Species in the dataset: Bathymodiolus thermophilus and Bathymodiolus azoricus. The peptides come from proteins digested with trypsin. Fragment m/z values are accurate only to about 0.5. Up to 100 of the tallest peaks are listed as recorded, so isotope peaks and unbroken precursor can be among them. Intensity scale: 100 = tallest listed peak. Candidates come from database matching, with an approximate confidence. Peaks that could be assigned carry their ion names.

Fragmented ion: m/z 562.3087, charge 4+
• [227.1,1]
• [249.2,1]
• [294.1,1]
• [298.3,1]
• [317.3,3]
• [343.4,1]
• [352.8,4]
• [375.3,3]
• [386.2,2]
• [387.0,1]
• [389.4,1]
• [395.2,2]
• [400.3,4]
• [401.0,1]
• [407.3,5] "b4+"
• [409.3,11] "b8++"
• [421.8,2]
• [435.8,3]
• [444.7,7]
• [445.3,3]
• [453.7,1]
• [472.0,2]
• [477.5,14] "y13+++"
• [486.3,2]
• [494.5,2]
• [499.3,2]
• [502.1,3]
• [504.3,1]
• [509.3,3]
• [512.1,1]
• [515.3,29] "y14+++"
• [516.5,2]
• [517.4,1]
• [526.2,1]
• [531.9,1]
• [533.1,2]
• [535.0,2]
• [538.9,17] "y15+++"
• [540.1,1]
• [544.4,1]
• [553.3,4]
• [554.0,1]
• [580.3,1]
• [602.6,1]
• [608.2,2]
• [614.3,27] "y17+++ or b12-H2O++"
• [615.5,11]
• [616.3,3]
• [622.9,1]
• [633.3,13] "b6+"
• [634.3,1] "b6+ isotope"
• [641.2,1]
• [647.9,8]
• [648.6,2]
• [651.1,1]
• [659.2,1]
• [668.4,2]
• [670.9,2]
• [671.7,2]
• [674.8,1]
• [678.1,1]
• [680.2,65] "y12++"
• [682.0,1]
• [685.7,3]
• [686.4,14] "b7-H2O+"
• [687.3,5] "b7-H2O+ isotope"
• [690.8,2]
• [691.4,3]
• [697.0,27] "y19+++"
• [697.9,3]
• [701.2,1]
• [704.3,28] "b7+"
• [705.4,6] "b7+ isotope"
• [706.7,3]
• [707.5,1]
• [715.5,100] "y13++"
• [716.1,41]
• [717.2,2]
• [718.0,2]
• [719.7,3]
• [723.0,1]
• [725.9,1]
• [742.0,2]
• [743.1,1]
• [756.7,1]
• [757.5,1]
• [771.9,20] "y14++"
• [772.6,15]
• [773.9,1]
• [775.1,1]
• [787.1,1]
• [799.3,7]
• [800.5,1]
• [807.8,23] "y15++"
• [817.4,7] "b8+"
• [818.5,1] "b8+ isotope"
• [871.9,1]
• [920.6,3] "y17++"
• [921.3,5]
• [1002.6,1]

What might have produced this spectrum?
1. ASFTPEALAENIVALMEALKK 0.99

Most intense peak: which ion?
mz=715.5; ion=y13++; description=the last 13 residues (AENIVALMEALKK), charge 2+